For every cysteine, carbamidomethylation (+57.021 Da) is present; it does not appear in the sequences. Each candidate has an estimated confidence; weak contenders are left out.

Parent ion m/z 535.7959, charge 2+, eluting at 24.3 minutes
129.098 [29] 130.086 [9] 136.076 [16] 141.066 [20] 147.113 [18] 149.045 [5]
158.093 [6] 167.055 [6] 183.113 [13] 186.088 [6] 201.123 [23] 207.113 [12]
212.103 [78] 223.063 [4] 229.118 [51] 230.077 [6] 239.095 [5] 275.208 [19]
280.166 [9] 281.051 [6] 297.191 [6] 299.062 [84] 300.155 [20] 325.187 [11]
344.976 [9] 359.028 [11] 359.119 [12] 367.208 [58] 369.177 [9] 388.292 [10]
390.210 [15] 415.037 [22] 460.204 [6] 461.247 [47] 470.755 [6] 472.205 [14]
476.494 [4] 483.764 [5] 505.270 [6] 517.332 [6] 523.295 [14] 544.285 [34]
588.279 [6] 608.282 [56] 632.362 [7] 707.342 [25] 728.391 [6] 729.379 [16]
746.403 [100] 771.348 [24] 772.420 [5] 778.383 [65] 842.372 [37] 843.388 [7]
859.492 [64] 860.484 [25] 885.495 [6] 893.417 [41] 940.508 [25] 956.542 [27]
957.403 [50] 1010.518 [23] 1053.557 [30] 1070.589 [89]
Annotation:
130.086: y1-17
141.066: b1
147.113: y1
212.103: b2
275.208: y2
297.191: a3
325.187: b3
359.119: NDE internal
388.292: y3
472.205: LNDE internal
517.332: y4
632.362: y5
728.391: y6-18
729.379: y6-17
746.403: y6
859.492: y7
1070.589: precursor
Best candidate: (+26)-NALNDEIKK
Est. probability: 0.85
Close rivals: none close
Mass error: +0.4 ppm; Cleavages seen: 8 of 8; Source protein: Merozoite surface protein 1 (MSP1, Q8I0U8); Location: 1038-1046; Taxon: Plasmodium falciparum; Measured neutral mass: 1069.577 Da; Residues the ladder does not order: none

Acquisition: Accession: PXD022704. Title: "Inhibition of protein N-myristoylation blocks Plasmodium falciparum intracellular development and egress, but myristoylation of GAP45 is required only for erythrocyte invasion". The sample derives from Plasmodium falciparum 3D7. The study tests how inhibiting N-myristoyltransferase with IMP-1002 during schizogony affects protein myristoylation in synchronized blood-stage Plasmodium falciparum. Parasites were metabolically labelled with the myristic acid analogue YnMyr for 11 hours (34 to 45 hours post-invasion) in the presence of IMP-1002 or DMSO. Labelled proteins were click-tagged, enriched on neutravidin and quantified label-free, with 3 biological replicates each injected 3 times. Sample details: strain: 3D7; material: schizont-stage parasites (saponin-lysed infected erythrocytes); treatment: vehicle (DMSO); time: 11 hours labelling, 34 to 45 hours post-invasion; medium: RPMI 1640 with Albumax II; extract: YnMyr-labelled proteins, neutravidin enriched. Proteins were subjected to digestion with trypsin. The data come from Q Exactive.